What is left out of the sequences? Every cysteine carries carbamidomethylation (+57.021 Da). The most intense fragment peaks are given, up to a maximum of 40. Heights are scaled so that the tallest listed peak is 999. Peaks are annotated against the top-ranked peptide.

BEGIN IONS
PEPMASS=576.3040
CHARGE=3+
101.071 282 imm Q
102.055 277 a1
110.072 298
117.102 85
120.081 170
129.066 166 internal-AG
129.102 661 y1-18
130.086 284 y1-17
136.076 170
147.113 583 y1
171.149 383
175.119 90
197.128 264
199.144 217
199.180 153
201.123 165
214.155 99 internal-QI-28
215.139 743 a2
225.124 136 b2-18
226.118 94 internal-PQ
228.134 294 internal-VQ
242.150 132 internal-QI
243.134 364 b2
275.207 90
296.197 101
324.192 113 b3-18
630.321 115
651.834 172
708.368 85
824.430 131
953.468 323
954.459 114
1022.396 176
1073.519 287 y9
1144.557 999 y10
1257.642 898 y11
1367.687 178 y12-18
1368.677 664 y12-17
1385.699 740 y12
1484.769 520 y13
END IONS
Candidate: ELVQIAGRPQEETEK [0.90]
PTMs: none
Formula: C73H123N21O27
Theoretical neutral mass: 1725.8897 Da
Mass error: +0.3 ppm
Explained intensity: 72%
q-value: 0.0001
Protein: Protein phosphatase 1G (ppm1g, F1QJE5)
Position in protein: 110-124
Organism: Danio rerio
Order taken from the database: E1-L2, G7-E14

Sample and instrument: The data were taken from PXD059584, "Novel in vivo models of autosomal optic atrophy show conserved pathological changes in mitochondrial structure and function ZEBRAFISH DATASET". Species of origin: Danio rerio. Recorded for this sample: material: larval heads. The digest was prepared with trypsin. Recorded on Q Exactive. Note that fragments of known charge are reported as if singly charged.